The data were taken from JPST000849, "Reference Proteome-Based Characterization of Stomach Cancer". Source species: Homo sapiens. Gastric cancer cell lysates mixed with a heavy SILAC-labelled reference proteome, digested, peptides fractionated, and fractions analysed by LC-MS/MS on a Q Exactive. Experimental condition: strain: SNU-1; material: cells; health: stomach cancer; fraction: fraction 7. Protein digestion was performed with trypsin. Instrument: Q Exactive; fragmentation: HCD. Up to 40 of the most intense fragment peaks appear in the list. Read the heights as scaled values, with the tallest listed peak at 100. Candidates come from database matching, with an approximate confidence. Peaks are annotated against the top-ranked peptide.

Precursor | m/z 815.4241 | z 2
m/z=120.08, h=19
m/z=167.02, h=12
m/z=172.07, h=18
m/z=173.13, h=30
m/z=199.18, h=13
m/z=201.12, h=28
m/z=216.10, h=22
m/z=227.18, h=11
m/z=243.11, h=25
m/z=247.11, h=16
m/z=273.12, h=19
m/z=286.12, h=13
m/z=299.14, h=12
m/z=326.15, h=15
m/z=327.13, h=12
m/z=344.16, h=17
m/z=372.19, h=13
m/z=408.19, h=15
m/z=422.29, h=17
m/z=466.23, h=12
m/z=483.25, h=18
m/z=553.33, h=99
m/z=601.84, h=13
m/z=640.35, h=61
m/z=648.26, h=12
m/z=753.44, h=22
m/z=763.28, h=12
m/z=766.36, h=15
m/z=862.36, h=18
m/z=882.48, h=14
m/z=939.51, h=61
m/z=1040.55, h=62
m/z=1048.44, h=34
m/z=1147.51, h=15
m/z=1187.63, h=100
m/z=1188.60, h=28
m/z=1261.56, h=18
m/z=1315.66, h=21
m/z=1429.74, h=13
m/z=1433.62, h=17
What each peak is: F immonium (120.08) | int. NG (172.07) | a2 (173.13) | b2 (201.12) | int. TN (216.10) | int. NGA (243.11) | int. TNG (273.12) | int. PGM (286.12) | int. TNGA (344.16) | b4 (372.19) | y5 (553.33) | y6 (640.35) | y7 (753.44) | y8 (882.48) | y9 (939.51) | y10 (1040.55) | y11 (1187.63) | y13 (1315.66) | y14 (1429.74)
Assignment: VTNGAFTGEISPGMIK[Label:13C(6)15N(2)]
Probability correct: 0.99
PTMs: a heavy SILAC label on K16; Monoisotopic mass: 1628.8323 Da; Error: +0.8 ppm; Share of listed intensity explained: 66%; Backbone bonds with an ion: 10 of 15; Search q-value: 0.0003; Protein match: Triosephosphate isomerase (TPI1, P60174); Protein positions: 70-85; Organism: Homo sapiens; Precursor neutral mass: 1628.834 Da; Order not shown by the fragments: V1-T2, P12-K16